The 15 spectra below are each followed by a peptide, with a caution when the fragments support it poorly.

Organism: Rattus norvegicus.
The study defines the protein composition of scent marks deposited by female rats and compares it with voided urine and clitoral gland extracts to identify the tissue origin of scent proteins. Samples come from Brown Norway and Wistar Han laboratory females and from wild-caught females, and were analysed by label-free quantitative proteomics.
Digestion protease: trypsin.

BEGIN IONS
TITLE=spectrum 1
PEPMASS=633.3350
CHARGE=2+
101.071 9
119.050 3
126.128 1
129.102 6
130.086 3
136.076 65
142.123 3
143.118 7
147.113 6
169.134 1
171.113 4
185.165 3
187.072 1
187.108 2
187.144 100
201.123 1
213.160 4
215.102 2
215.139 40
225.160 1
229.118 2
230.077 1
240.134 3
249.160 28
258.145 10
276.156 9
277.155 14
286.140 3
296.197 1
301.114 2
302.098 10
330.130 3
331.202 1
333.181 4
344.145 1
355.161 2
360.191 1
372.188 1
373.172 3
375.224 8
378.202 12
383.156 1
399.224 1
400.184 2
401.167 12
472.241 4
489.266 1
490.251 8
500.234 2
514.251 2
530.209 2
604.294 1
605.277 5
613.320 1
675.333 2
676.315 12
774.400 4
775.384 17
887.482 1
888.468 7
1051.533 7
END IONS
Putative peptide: TLYIVADN(deam)VEK
Confidence: 95%
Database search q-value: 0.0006
Fragment matches:
  129.10 y1-H2O
  130.09 y1-NH3
  136.08 imm. Y
  143.12 int. VA-CO
  147.11 y1
  171.11 int. VA
  185.17 int. IV-CO
  187.07 int. AD
  187.11 int. N(deam)V-CO
  187.14 a2
  201.12 int. VE-CO
  213.16 int. IV
  215.10 int. N(deam)V
  215.14 b2
  229.12 int. VE
  249.16 int. LY-CO
  258.15 y2-H2O
  276.16 y2
  277.16 int. LY
  286.14 int. VAD
  302.10 int. ADN(deam)
  330.13 int. DN(deam)V
  344.15 int. N(deam)VE
  360.19 b3-H2O
  375.22 y3
  378.20 b3
  399.22 int. IVAD
  401.17 int. VADN(deam)
  472.24 y4-H2O
  490.25 y4
  605.28 y5
  676.32 y6
  775.38 y7
  888.47 y8
  1051.53 y9

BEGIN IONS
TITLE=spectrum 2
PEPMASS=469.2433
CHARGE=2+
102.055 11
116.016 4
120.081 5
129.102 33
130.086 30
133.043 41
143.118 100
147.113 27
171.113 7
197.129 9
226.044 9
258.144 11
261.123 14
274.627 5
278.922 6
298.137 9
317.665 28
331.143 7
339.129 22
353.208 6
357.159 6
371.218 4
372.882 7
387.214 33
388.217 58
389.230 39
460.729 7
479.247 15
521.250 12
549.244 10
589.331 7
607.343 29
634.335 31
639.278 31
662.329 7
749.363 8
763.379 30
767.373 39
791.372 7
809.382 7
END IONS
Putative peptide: GIC(cam)PVIEK plus a sodium ion in place of a proton (+21.982 Da), site not determined
Confidence: 90%
Fragment matches:
  129.10 y1-H2O
  130.09 y1-NH3
  133.04 imm. C(cam)
  143.12 a2
  147.11 y1
  171.11 b2
  298.14 y2
  331.14 b3
  357.16 int. C(cam)PV
  460.73 precursor-NH3²⁺
  589.33 y5-H2O
  607.34 y5
  749.36 y6-H2O
  763.38 a7
  767.37 y6
  791.37 b7

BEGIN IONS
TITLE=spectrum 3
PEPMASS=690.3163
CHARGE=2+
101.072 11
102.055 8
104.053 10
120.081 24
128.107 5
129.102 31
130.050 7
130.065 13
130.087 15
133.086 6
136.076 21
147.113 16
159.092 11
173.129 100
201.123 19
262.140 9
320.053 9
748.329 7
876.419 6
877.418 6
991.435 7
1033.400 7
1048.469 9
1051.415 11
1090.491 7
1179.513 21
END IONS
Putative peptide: TVMGDFAQFVDK, carrying a sodium ion in place of a proton (+21.982 Da) at an undetermined site
Confidence: 40%
Fragment matches:
  101.07 imm. Q
  104.05 imm. M
  120.08 imm. F
  129.10 y1-H2O
  130.09 y1-NH3
  147.11 y1
  173.13 a2
  201.12 b2
  262.14 y2
  1048.47 y9
  1179.51 y10

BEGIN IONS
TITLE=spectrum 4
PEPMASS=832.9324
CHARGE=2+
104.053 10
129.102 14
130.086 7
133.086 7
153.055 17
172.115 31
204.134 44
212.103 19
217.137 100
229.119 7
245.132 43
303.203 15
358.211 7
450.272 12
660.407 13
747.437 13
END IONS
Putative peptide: MIVESETQSPLFVGK
Confidence: 90%
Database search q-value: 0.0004
Fragment matches:
  104.05 imm. M
  129.10 y1-H2O
  130.09 y1-NH3
  204.13 y2
  217.14 a2
  229.12 int. VE
  245.13 b2
  303.20 y3
  358.21 int. PLF
  450.27 y4
  660.41 y6
  747.44 y7

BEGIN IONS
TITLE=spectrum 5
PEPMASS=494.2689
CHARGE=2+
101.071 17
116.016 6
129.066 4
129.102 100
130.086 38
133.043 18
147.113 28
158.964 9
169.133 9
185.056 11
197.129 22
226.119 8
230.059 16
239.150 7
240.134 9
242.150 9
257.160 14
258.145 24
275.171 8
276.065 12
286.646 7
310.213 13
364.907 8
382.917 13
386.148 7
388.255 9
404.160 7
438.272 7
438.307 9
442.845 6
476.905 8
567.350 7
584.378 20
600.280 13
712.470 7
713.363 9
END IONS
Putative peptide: C(cam)DKPVLQK
Confidence: 99%
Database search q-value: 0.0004
Fragment matches:
  101.07 imm. Q
  129.10 y1-H2O
  130.09 y1-NH3
  133.04 a1
  147.11 y1
  169.13 int. PV-CO
  197.13 int. PV
  242.15 int. LQ
  257.16 y2-H2O
  258.15 y2-NH3
  275.17 y2
  276.07 b2
  310.21 int. PVL
  386.15 b3-H2O
  388.26 y3
  404.16 b3
  438.27 int. PVLQ
  438.31 int. KPVL
  567.35 y5-NH3
  584.38 y5
  600.28 b5
  712.47 y6
  713.36 b6

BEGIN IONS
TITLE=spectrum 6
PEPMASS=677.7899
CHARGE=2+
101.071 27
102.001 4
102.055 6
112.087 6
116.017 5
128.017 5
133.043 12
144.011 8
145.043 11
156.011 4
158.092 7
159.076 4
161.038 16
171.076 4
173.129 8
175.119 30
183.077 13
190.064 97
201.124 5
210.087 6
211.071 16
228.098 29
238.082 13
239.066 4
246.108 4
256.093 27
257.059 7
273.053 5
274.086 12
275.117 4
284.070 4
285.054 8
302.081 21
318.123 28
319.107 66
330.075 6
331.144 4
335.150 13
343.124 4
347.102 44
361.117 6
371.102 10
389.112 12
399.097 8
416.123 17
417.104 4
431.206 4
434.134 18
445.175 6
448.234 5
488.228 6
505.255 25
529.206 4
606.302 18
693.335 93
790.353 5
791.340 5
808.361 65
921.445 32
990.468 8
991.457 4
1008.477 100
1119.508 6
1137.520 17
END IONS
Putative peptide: (cam)-C(cam)ESLDSTGLC(cam)R
Confidence: 75%
Fragment matches:
  102.06 imm. E
  112.09 imm. R-NH3
  133.04 imm. C(cam)
  158.09 y1-NH3
  159.08 int. TG
  173.13 int. SL-CO
  175.12 y1
  190.06 a1
  201.12 int. SL
  228.10 int. STG-H2O
  246.11 int. STG
  318.12 y2-NH3
  319.11 a2
  331.14 int. GLC(cam)
  335.15 y2
  347.10 b2
  416.12 b3-H2O
  431.21 y3-NH3
  434.13 b3
  448.23 y3
  488.23 y4-NH3
  505.26 y4
  529.21 b4-H2O
  606.30 y5
  693.34 y6
  790.35 y7-H2O
  791.34 y7-NH3
  808.36 y7
  921.45 y8
  990.47 y9-H2O
  991.46 y9-NH3
  1008.48 y9
  1119.51 y10-H2O
  1137.52 y10

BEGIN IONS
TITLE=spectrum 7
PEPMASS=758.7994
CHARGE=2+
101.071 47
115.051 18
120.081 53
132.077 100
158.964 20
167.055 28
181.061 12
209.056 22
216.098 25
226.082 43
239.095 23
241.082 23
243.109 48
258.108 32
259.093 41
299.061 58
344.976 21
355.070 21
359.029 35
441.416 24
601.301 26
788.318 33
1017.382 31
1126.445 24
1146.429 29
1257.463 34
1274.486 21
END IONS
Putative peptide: NQQENDQQFSQE with a sodium ion in place of a proton (+21.982 Da) (unlocalised)
Confidence: 40%
Fragment matches:
  101.07 imm. Q
  120.08 imm. F
  226.08 b2-NH3
  243.11 b2
  788.32 y6
  1017.38 y8
  1146.43 y9
  1257.46 y10-NH3
  1274.49 y10

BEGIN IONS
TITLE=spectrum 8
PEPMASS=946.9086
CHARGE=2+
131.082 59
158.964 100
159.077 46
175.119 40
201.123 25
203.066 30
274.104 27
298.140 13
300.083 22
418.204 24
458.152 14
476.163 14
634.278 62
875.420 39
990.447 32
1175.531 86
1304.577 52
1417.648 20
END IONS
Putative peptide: SADDSLEGQDLQSENQ(deam)R
Confidence: 90%
Close rivals: SADDSLEGQDLQSEN(deam)QR, probability 10%
The fragments leave the site open.
Fragment matches for the leading candidate:
  131.08 a2
  159.08 b2
  175.12 y1
  201.12 int. SL
  203.07 int. DS
  274.10 b3
  418.20 y3
  458.15 b5-H2O
  476.16 b5
  634.28 y5
  875.42 y7
  990.45 y8
  1175.53 y10
  1304.58 y11
  1417.65 y12

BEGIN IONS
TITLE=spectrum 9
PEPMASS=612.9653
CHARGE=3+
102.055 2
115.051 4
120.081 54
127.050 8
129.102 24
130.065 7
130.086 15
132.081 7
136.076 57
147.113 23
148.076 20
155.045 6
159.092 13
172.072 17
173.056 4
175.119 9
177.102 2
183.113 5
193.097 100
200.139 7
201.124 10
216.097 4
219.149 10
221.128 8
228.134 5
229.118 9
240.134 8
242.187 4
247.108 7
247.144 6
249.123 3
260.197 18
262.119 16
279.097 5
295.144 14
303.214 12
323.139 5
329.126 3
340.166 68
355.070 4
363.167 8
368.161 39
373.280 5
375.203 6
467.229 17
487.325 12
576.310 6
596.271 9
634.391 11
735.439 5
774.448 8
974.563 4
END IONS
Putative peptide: (cam)-YFVEYDGGNTFNILK
Confidence: 70%
Fragment matches:
  102.06 imm. E
  115.05 int. GG
  120.08 imm. F
  129.10 y1-H2O
  130.09 y1-NH3
  136.08 imm. Y
  147.11 y1
  172.07 int. GN
  173.06 int. DG
  193.10 a1
  200.14 int. NI-CO
  201.12 int. VE-CO
  216.10 int. NT
  219.15 int. FV-CO
  221.13 int. TF-CO
  228.13 int. NI
  229.12 int. VE
  242.19 y2-H2O
  247.14 int. FV
  249.12 int. TF
  260.20 y2
  262.12 int. FN
  279.10 int. YD
  340.17 a2
  363.17 int. NTF
  368.16 b2
  373.28 y3
  375.20 int. FNI
  467.23 b3
  487.33 y4
  596.27 b4
  634.39 y5
  735.44 y6

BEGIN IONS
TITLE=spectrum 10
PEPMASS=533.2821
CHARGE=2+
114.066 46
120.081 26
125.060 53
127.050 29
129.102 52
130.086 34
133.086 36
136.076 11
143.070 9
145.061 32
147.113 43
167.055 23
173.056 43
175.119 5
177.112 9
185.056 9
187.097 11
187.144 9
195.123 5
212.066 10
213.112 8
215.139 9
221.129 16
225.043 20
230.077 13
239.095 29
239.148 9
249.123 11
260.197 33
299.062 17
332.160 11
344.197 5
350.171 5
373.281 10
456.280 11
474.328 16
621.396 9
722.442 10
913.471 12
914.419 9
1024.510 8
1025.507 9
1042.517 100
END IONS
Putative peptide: DGGNTFTILK
Confidence: 99%
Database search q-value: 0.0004
Fragment matches:
  120.08 imm. F
  129.10 y1-H2O
  130.09 y1-NH3
  145.06 a2
  147.11 y1
  173.06 b2
  212.07 b3-H2O
  230.08 b3
  260.20 y2
  332.16 int. TFT-H2O
  350.17 int. TFT
  373.28 y3
  474.33 y4
  621.40 y5
  722.44 y6

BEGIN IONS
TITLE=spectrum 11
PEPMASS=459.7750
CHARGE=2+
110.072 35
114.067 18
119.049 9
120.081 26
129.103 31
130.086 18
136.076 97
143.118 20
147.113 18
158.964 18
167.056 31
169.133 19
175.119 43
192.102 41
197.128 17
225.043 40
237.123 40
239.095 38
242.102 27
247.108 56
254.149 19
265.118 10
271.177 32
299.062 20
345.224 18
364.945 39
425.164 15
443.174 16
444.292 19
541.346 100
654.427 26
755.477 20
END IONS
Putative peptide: YTLPVGIR
Confidence: 99%
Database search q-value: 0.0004
Fragment matches:
  136.08 imm. Y
  169.13 int. PV-CO
  175.12 y1
  197.13 int. PV
  237.12 a2
  247.11 b2-H2O
  254.15 int. PVG
  265.12 b2
  271.18 y5²⁺
  345.22 y3
  444.29 y4
  541.35 y5
  654.43 y6
  755.48 y7

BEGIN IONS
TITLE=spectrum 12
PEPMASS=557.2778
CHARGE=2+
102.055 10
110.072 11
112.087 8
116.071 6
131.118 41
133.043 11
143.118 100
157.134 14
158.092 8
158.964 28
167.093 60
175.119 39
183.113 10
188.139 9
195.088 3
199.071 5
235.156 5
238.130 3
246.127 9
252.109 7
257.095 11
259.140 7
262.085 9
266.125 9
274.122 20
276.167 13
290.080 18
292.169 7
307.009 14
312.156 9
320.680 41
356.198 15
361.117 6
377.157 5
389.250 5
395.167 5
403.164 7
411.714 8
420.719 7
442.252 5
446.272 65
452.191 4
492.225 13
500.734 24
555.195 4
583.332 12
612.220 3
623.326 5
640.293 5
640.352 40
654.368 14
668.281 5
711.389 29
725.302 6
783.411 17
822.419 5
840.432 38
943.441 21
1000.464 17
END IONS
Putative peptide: LC(cam)EAH(cam)GITR
Confidence: 75%
Fragment matches:
  102.06 imm. E
  110.07 imm. H
  112.09 imm. R-NH3
  133.04 imm. C(cam)
  158.09 y1-NH3
  175.12 y1
  238.13 int. AH(cam)-CO
  246.13 a2
  252.11 int. H(cam)G
  259.14 y2-NH3
  262.09 int. C(cam)E-CO
  266.13 int. AH(cam)
  274.12 b2
  276.17 y2
  290.08 int. C(cam)E
  320.68 y5²⁺
  356.20 y6²⁺
  361.12 int. C(cam)EA
  377.16 int. EAH(cam)-H2O
  389.25 y3
  395.17 int. EAH(cam)
  403.16 b3
  411.71 y7-H2O²⁺
  420.72 y7²⁺
  446.27 y4
  452.19 int. EAH(cam)G
  492.23 y8-NH3²⁺
  500.73 y8²⁺
  555.20 int. C(cam)EAH(cam)
  623.33 y5-NH3
  640.35 y5
  668.28 b5
  711.39 y6
  725.30 b6
  822.42 y7-H2O
  840.43 y7
  1000.46 y8

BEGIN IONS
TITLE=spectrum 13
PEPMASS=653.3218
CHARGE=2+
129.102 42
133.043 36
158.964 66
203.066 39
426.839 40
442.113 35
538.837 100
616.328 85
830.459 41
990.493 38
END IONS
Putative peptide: SDIC(cam)TLPDKEK
Confidence: 90%
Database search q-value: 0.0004
Fragment matches:
  129.10 y1-H2O
  133.04 imm. C(cam)
  203.07 b2
  616.33 y5
  830.46 y7
  990.49 y8

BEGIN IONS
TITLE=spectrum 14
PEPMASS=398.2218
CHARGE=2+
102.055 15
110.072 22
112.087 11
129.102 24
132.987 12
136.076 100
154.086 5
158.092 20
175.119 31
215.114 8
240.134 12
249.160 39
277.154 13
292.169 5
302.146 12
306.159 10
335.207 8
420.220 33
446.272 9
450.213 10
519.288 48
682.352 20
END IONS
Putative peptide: LYVTSGR
Confidence: 98%
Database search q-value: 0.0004
Fragment matches:
  112.09 imm. R-NH3
  136.08 imm. Y
  158.09 y1-NH3
  175.12 y1
  215.11 y2-NH3
  249.16 a2
  277.15 b2
  302.15 y3-NH3
  420.22 y4
  519.29 y5
  682.35 y6

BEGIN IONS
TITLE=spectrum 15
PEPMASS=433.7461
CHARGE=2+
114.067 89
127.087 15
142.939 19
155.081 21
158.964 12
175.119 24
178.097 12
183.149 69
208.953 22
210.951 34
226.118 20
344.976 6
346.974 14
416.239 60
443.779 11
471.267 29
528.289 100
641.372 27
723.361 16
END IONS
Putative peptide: AGPIGPAGAR
Confidence: 90%
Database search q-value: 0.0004
Fragment matches:
  175.12 y1
  226.12 b3
  471.27 y5
  528.29 y6
  641.37 y7